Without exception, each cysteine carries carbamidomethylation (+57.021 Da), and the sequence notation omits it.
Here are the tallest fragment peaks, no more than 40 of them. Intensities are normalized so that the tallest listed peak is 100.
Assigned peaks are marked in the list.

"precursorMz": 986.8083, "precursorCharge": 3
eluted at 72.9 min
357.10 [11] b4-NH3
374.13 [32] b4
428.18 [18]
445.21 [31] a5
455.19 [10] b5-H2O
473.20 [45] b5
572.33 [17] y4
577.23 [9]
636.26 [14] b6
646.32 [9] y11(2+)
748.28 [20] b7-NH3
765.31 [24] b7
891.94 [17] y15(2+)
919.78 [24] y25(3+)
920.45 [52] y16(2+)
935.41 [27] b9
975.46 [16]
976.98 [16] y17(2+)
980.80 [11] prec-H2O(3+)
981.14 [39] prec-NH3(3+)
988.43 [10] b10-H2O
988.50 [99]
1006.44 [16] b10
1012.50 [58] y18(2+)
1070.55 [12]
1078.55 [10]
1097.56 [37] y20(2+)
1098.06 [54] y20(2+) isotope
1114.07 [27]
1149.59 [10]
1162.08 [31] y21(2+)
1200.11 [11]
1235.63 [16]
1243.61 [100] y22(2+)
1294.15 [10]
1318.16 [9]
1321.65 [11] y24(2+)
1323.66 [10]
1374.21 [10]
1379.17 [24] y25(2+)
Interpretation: NSDGVYEGIAIGGDRYPGTTFTDHIFR
Certainty: high
Elemental formula: C131H192N36O43 | Precursor mass error: +2.9 ppm | Intensity explained: 74% | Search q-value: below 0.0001 | Residues the ladder does not order: N1-S2, G8-I9, G13-Y16, P17-D23, H24-R27

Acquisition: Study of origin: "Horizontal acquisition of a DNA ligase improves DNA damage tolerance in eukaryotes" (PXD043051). The biological material was derived from Adineta vaga. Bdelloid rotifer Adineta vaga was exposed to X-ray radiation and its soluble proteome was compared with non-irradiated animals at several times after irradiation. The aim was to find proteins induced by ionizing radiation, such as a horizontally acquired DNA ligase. Conditions of this sample: material: whole animal soluble protein extract. The peptides result from digestion with trypsin. Mass spectrometer: timsTOF Pro.